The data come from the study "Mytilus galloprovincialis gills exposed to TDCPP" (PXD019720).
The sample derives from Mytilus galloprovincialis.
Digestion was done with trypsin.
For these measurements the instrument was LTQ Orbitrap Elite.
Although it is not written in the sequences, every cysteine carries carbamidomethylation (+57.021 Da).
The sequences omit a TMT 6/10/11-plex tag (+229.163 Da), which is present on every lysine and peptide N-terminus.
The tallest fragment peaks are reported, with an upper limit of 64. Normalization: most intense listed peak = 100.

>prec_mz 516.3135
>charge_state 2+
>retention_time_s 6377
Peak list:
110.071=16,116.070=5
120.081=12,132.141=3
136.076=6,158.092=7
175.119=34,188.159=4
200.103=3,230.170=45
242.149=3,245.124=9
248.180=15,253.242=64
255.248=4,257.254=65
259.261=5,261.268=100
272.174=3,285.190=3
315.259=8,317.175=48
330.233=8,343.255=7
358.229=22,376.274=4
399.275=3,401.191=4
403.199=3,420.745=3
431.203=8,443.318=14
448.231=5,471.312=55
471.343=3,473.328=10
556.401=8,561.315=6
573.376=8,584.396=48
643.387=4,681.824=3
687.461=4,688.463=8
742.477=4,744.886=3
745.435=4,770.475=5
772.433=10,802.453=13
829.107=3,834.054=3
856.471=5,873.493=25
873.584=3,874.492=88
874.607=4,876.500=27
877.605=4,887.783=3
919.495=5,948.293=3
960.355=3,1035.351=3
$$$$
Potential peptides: {"GAILWSR": 0.99}
Modified residues: only the fixed ones | Molecular formula: C45[13C]4H79N12[15N]O11 | Precursor error: -0.2 ppm | Cleavages seen: 6 of 6
Assignments: 158.09 y1-NH3 | 175.12 y1 | 230.17 whole tag | 245.12 y2-NH3 | 330.23 a2 | 358.23 b2 | 431.20 y3-NH3 | 443.32 a3 | 448.23 y3 | 471.31 b3 | 556.40 a4 | 561.32 y4 | 584.40 b4 | 742.48 a5 | 745.44 y6 | 770.48 b5